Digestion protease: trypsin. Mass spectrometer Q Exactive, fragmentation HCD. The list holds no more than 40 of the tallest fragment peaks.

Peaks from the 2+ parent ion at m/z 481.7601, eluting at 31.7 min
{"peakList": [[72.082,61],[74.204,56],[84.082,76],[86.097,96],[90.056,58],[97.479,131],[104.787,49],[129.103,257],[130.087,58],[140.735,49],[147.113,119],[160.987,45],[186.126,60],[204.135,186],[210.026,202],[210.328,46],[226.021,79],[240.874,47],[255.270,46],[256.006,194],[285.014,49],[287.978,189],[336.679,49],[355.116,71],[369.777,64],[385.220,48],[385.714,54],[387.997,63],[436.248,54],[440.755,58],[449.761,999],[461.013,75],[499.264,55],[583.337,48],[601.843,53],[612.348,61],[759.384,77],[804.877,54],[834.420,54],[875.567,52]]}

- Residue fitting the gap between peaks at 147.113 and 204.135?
  The two peaks differ by 57.022; this matches glycine (G), residue mass 57.021.

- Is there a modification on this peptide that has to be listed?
  Yes, report oxidation on M6.

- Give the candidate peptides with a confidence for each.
  IRDNIM[Oxidation]GK [99%]

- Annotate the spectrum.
  y1	147.113
y2	204.135
b3	385.220
b4	499.264
b5	612.348
b6	759.384
y1-H2O	129.103
y1-NH3	130.087
y2-H2O	186.126
prec-CH4SO++	449.761
imm K-NH3	84.082
imm L/I	86.097

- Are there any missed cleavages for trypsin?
  1 (after R2).